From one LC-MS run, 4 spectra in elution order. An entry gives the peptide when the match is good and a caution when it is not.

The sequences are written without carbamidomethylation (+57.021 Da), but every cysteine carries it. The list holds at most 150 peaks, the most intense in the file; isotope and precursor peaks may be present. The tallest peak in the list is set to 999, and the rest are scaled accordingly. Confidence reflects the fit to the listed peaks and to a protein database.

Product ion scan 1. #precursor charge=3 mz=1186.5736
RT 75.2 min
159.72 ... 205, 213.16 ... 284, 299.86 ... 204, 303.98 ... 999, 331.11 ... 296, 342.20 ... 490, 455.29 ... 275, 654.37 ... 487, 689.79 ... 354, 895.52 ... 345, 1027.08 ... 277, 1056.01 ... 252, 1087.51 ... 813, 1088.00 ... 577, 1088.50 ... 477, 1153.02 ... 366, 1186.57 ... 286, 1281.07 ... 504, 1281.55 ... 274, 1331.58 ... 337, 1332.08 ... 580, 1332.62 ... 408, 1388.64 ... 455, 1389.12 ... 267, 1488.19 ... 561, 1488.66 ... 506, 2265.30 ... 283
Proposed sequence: IVELQAQLTEEEPM(+15.99)DTDQSGNHLSSIQSEIAK via the M+1 peak (0.60); alternatively anything else (0.40)
Neutral mass: 3556.699 Da (M+1 peak)
Fragment assignments: 213.16 is b2, 342.20 is b3, 455.29 is b4, 895.52 is b8, 1087.51 is y20++, 1281.07 is y23++, 1332.62 is b24-H2O++

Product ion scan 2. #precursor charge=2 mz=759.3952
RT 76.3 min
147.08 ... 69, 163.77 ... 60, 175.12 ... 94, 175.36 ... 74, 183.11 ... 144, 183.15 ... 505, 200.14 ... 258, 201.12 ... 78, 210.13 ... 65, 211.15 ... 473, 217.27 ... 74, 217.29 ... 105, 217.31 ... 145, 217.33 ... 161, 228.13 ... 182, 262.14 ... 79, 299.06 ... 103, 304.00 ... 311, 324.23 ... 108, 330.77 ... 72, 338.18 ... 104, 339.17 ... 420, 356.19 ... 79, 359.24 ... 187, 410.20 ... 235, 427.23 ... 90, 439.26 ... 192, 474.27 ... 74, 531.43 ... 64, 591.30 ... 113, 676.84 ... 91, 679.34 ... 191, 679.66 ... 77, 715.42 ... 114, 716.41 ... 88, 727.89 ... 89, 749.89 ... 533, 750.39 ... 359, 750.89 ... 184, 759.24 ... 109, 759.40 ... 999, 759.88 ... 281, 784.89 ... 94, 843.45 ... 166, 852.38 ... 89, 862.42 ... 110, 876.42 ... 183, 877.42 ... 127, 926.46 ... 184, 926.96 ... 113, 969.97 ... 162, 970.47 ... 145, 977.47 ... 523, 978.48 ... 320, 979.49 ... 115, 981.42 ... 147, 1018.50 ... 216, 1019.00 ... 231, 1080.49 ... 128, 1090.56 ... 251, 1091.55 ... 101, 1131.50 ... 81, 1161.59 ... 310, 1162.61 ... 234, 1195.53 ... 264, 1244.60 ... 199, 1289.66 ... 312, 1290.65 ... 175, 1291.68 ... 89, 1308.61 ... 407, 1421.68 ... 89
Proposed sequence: QVQAITCELDALR via the M+1 peak (0.99)
Calculated mass: 1515.7715 Da
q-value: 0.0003
Protein: Vimentin like (viml, Q6PBS2)
Neutral mass: 1516.776 Da (M+1 peak)
Fragment assignments: 175.12 is y1, 200.14 is a2, 210.13 is b2-H2O, 228.13 is b2, 338.18 is b3-H2O, 339.17 is b3-NH3, 356.19 is b3, 359.24 is y3, 410.20 is b4-NH3, 427.23 is b4, 474.27 is y4, 749.89 is prec-H2O++, 750.39 is prec-H2O++ M+1, 750.89 is prec-H2O++ M+2, 876.42 is y7, 877.42 is y7 M+1, 977.47 is y8, 978.48 is y8 M+1, 979.49 is y8 M+2, 1090.56 is y9, 1161.59 is y10, 1289.66 is y11

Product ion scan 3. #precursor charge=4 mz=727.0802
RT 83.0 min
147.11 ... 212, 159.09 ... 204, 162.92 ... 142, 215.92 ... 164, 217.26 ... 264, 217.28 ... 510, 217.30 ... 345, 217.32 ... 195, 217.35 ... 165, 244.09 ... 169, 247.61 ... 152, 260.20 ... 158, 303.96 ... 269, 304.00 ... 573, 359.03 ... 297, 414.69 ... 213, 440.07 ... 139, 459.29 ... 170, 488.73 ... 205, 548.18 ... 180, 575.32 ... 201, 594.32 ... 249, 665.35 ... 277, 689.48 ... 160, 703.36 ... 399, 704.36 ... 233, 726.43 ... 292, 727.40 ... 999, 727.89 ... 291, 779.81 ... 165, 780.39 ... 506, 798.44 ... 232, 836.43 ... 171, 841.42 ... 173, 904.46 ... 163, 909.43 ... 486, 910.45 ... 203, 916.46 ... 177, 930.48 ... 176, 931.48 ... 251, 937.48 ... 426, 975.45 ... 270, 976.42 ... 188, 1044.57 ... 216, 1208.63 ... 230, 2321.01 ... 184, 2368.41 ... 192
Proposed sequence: KAHLSMCFPEYDGPNTFEDAGNYIK via the M+1 peak (0.90)
Calculated mass: 2903.2895 Da
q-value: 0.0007
Protein: Guanine nucleotide-binding protein (G protein), alpha transducing activity polypeptide 1 (gnat1, Q90WX6)
Neutral mass: 2904.292 Da (M+1 peak)
Fragment assignments: 147.11 is y1, 260.20 is y2, 414.69 is b7++, 594.32 is y5, 780.39 is y7, 909.43 is y8, 975.45 is b8

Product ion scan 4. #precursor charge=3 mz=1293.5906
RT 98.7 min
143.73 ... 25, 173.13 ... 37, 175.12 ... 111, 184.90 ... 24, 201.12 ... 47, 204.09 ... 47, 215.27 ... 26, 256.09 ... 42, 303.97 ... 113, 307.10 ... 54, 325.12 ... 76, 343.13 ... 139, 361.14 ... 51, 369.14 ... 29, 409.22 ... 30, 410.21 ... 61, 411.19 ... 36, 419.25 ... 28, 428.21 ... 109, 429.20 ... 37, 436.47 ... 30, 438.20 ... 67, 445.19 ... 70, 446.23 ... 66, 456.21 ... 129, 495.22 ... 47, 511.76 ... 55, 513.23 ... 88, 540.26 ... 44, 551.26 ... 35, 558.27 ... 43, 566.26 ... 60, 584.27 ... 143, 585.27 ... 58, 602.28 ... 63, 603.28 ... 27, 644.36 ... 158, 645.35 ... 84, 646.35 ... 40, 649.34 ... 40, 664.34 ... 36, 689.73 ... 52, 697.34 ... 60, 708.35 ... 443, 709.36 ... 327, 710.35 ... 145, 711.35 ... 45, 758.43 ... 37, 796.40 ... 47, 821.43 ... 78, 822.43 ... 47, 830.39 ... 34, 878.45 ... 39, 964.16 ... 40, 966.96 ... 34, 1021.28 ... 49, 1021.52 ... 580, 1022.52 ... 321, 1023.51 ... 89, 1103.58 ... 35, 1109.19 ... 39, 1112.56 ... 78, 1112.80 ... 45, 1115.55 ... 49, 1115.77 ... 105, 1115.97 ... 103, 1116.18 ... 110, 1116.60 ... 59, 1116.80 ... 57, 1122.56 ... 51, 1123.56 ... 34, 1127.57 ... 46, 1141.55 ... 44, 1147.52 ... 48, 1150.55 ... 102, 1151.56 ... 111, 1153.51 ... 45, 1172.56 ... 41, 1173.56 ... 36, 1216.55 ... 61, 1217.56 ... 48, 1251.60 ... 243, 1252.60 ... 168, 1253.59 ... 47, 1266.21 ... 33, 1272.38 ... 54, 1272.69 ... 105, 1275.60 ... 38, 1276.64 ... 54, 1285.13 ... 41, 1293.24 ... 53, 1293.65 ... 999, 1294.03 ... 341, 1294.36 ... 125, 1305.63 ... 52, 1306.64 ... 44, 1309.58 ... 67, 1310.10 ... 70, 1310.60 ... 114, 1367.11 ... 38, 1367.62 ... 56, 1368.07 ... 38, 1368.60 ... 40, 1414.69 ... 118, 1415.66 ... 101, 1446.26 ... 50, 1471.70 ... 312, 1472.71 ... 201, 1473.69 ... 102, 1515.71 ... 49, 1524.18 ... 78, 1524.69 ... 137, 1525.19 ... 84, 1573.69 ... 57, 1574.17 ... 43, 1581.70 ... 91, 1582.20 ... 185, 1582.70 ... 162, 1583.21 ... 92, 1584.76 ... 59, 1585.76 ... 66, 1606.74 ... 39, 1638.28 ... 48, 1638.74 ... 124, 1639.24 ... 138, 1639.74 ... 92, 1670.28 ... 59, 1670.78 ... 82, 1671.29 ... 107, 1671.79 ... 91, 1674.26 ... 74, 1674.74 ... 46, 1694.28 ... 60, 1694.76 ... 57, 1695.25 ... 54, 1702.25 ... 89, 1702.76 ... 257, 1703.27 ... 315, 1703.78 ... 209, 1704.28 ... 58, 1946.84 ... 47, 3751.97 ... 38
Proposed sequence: EGSSIGAIDSNLDWSHNFTNM(+15.99)LGYTEPQFTELMR via the M+2 peak (0.98)
Calculated mass: 3875.7407 Da
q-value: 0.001
Protein: Citrate synthase, mitochondrial (cs, Q7ZVY5)
Neutral mass: 3877.750 Da (M+2 peak)
Fragment assignments: 175.12 is y1, 256.09 is b3-H2O, 343.13 is b4-H2O, 361.14 is b4, 419.25 is y3, 456.21 is b5-H2O, 513.23 is b6-H2O, 584.27 is b7-H2O, 585.27 is b7-H2O M+1, 602.28 is b7, 603.28 is b7 M+1, 649.34 is y5, 697.34 is b8-H2O, 796.40 is y6, 830.39 is b9, 1021.52 is y8, 1022.52 is y8 M+1, 1023.51 is y8 M+2, 1150.55 is y9, 1151.56 is y9 M+1, 1216.55 is y20++, 1251.60 is y10, 1252.60 is y10 M+1, 1309.58 is y21++, 1367.11 is y22++, 1367.62 is y22++ M+1, 1414.69 is y11, 1471.70 is y12, 1472.71 is y12 M+1, 1524.18 is y25++, 1524.69 is y25++ M+1, 1525.19 is y25++ M+2, 1581.70 is y26++, 1582.20 is y26++ M+1, 1582.70 is y26++ M+2, 1583.21 is y26++ M+3, 1584.76 is y13, 1585.76 is y13 M+1, 1702.25 is y29++, 1702.76 is y29++ M+1, 1703.27 is y29++ M+2, 1703.78 is y29++ M+3

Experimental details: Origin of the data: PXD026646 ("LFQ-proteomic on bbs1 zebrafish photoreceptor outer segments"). The sample was taken from Danio rerio. Recorded for this sample: material: photoreceptor outer segments (retina); genotype: bbs1 knockout; time: adult, 5 months; extract: sucrose gradient enriched outer segments. Cleavage enzyme: trypsin. Acquisition details: instrument Q Exactive HF, fragmentation HCD.